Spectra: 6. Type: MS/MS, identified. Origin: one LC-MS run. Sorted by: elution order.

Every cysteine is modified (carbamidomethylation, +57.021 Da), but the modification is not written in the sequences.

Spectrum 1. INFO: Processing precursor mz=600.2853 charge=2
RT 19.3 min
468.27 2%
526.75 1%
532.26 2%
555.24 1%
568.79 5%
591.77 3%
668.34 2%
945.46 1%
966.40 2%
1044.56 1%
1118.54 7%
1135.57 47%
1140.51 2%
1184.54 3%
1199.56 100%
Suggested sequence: RLM(ox)DIGCYR - strong, 90%
Matched intensity: 60%; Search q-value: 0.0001
Peak identities:
468.27 2% ?
526.75 1% ?
532.26 2% b4
555.24 1% y4
568.79 5% ?
591.77 3% precursor-NH3(2+)
668.34 2% ?
945.46 1% ?
966.40 2% ?
1044.56 1% ?
1118.54 7% ?
1135.57 47% ?
1140.51 2% ?
1184.54 3% ?
1199.56 100% precursor

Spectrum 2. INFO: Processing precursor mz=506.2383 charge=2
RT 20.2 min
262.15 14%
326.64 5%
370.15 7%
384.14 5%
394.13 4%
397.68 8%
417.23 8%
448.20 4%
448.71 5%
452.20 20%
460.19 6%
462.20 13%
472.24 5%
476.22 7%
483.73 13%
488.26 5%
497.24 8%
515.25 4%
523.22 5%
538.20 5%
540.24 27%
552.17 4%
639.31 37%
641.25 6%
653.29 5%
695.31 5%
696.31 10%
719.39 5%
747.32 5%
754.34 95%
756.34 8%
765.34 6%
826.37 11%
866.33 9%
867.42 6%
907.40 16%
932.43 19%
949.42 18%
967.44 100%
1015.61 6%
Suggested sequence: GSIDVYDSR - very strong, 99%
Matched intensity: 35%; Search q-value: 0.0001
Peak identities:
262.15 14% y2
326.64 5% ?
370.15 7% ?
384.14 5% ?
394.13 4% ?
397.68 8% ?
417.23 8% ?
448.20 4% ?
448.71 5% ?
452.20 20% ?
460.19 6% ?
462.20 13% ?
472.24 5% b5
476.22 7% ?
483.73 13% ?
488.26 5% ?
497.24 8% precursor-H2O(2+)
515.25 4% ?
523.22 5% ?
538.20 5% ?
540.24 27% y4
552.17 4% ?
639.31 37% y5
641.25 6% ?
653.29 5% ?
695.31 5% ?
696.31 10% ?
719.39 5% ?
747.32 5% ?
754.34 95% y6
756.34 8% ?
765.34 6% ?
826.37 11% ?
866.33 9% ?
867.42 6% y7
907.40 16% ?
932.43 19% ?
949.42 18% ?
967.44 100% ?
1015.61 6% ?

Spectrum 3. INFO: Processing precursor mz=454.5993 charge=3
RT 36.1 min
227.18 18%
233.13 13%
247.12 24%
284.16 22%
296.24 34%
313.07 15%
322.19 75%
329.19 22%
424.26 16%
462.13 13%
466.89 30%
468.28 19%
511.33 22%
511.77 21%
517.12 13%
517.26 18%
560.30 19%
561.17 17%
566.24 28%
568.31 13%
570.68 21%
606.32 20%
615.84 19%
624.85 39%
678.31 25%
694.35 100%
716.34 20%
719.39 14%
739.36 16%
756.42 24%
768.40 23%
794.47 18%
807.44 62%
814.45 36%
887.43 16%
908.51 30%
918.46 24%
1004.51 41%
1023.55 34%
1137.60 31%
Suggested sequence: ILINTLKEDFR - very strong, 99%
Matched intensity: 36%; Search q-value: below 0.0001
Peak identities:
227.18 18% b2
233.13 13% ?
247.12 24% ?
284.16 22% ?
296.24 34% ?
313.07 15% ?
322.19 75% y2
329.19 22% ?
424.26 16% ?
462.13 13% ?
466.89 30% ?
468.28 19% ?
511.33 22% ?
511.77 21% y8(2+)
517.12 13% ?
517.26 18% ?
560.30 19% ?
561.17 17% ?
566.24 28% ?
568.31 13% y9(2+)
570.68 21% ?
606.32 20% ?
615.84 19% y10-H2O(2+)
624.85 39% y10(2+)
678.31 25% ?
694.35 100% y5
716.34 20% ?
719.39 14% ?
739.36 16% ?
756.42 24% ?
768.40 23% ?
794.47 18% ?
807.44 62% y6
814.45 36% ?
887.43 16% ?
908.51 30% ?
918.46 24% ?
1004.51 41% y8-H2O
1023.55 34% ?
1137.60 31% ?

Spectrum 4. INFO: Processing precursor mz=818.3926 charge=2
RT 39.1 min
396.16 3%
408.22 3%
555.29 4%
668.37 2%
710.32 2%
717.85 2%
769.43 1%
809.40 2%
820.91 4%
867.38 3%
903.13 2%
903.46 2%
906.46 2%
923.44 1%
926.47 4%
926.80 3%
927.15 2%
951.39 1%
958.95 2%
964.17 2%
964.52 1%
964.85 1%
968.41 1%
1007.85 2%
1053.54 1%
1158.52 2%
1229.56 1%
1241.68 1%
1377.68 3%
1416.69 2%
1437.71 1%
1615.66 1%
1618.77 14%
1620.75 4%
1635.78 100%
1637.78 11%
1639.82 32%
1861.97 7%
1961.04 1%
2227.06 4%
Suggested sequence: SNGHDENLTLFNFK - strong, 90%
Matched intensity: 51%; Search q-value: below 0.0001
Peak identities:
396.16 3% b4
408.22 3% y3
555.29 4% y4
668.37 2% y5
710.32 2% ?
717.85 2% y12(2+)
769.43 1% y6
809.40 2% ?
820.91 4% ?
867.38 3% ?
903.13 2% ?
903.46 2% ?
906.46 2% ?
923.44 1% ?
926.47 4% ?
926.80 3% ?
927.15 2% ?
951.39 1% b9-NH3
958.95 2% ?
964.17 2% ?
964.52 1% ?
964.85 1% ?
968.41 1% b9
1007.85 2% ?
1053.54 1% ?
1158.52 2% ?
1229.56 1% ?
1241.68 1% ?
1377.68 3% y11
1416.69 2% y12-H2O
1437.71 1% ?
1615.66 1% ?
1618.77 14% ?
1620.75 4% ?
1635.78 100% precursor
1637.78 11% ?
1639.82 32% ?
1861.97 7% ?
1961.04 1% ?
2227.06 4% ?

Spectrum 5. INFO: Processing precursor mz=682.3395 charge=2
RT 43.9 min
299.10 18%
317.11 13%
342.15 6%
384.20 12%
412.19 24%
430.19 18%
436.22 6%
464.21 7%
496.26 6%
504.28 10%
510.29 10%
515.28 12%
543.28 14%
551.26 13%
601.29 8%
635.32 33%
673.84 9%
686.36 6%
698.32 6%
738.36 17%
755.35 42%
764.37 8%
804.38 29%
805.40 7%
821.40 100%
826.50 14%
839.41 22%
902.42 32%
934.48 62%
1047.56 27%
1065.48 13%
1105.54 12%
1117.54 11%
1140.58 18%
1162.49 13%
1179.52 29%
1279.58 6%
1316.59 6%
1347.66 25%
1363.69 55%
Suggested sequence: DGGSIIWMETVR - strong, 90%
Matched intensity: 43%; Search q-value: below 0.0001
Peak identities:
299.10 18% b4-H2O
317.11 13% b4
342.15 6% ?
384.20 12% ?
412.19 24% b5-H2O
430.19 18% b5
436.22 6% ?
464.21 7% ?
496.26 6% ?
504.28 10% y4
510.29 10% ?
515.28 12% y8-H2O(2+)
543.28 14% b6
551.26 13% ?
601.29 8% ?
635.32 33% y5
673.84 9% ?
686.36 6% ?
698.32 6% ?
738.36 17% ?
755.35 42% ?
764.37 8% ?
804.38 29% ?
805.40 7% ?
821.40 100% y6
826.50 14% ?
839.41 22% ?
902.42 32% ?
934.48 62% y7
1047.56 27% y8
1065.48 13% ?
1105.54 12% ?
1117.54 11% ?
1140.58 18% ?
1162.49 13% ?
1179.52 29% ?
1279.58 6% ?
1316.59 6% ?
1347.66 25% ?
1363.69 55% ?

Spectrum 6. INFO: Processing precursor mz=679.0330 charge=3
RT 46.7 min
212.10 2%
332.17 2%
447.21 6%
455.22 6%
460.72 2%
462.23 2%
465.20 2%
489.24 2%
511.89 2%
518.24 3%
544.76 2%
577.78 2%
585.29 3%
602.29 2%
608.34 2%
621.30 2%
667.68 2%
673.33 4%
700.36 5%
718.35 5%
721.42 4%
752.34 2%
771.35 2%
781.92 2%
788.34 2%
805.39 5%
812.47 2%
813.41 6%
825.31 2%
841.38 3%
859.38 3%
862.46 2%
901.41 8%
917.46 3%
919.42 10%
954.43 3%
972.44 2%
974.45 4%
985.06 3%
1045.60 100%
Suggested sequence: GGSASIFANNAPGGIINFISK - strong, 90%
Matched intensity: 66%; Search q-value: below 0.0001
Peak identities:
212.10 2% PGG internal
332.17 2% ?
447.21 6% ?
455.22 6% b6-H2O
460.72 2% ?
462.23 2% NFIS internal
465.20 2% ?
489.24 2% ?
511.89 2% ?
518.24 3% ?
544.76 2% ?
577.78 2% ?
585.29 3% ?
602.29 2% b7-H2O
608.34 2% y5
621.30 2% ?
667.68 2% ?
673.33 4% b8-H2O
700.36 5% ?
718.35 5% ?
721.42 4% y6
752.34 2% ?
771.35 2% ?
781.92 2% y15(2+)
788.34 2% ?
805.39 5% b9
812.47 2% ?
813.41 6% ?
825.31 2% ?
841.38 3% ?
859.38 3% ?
862.46 2% ?
901.41 8% b10-H2O
917.46 3% ?
919.42 10% b10
954.43 3% ?
972.44 2% b11-H2O
974.45 4% ?
985.06 3% ?
1045.60 100% y10

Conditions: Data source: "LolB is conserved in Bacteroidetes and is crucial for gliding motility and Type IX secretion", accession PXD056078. Sample organism: Flavobacterium johnsoniae. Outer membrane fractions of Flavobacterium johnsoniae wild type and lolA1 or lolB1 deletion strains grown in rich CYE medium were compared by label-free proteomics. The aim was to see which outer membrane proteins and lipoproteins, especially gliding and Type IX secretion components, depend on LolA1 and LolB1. The protease used was trypsin. Instrument: timsTOF Pro.